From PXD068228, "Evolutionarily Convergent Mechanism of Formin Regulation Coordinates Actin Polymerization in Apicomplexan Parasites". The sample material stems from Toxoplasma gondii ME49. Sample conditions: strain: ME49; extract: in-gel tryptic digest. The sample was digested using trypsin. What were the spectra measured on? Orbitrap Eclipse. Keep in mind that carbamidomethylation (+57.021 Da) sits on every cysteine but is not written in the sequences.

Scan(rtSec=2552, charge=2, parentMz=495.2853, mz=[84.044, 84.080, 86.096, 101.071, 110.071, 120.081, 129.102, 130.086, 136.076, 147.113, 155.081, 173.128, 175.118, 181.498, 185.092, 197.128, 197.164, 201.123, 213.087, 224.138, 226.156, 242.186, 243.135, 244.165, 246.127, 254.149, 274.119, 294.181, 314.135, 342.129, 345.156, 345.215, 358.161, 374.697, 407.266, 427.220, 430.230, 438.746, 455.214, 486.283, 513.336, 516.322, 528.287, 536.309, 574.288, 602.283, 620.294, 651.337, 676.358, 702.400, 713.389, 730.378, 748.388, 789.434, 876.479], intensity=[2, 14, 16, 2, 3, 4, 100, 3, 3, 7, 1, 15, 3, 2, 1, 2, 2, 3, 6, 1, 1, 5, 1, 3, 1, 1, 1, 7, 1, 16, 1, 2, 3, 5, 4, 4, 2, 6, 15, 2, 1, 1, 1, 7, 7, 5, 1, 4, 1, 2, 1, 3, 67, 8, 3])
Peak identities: immonium E-18 at 84.044; immonium K-17 at 84.080; immonium L/I at 86.096; immonium F at 120.081; y1-18 at 129.102; y1-17 at 130.086; y1 at 147.113; b2 at 242.186; y2 at 294.181; int. PDE at 342.129; int. DEL at 358.161; y6(2+) at 374.697; y3 at 407.266; y7-17(2+) at 430.230; y7(2+) at 438.746; int. PDEL at 455.214; p-18(2+) at 486.283; y4 at 536.309; int. PDELF at 602.283; y5 at 651.337; y6-18 at 730.378; y6 at 748.388; y7 at 876.479
Possible identities:
#1 IKPDELFK 0.99
PTMs: none | Precursor mass error: -3.3 ppm | Share of listed intensity explained: 78% | Backbone bonds with an ion: 7 of 7 | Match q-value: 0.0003 | Protein match: Formin FRM1 (FRM1, S8F5G6) | Residues: 4953-4960 | Species: Toxoplasma gondii | Measured neutral mass: 988.556 Da | Order not shown by the fragments: none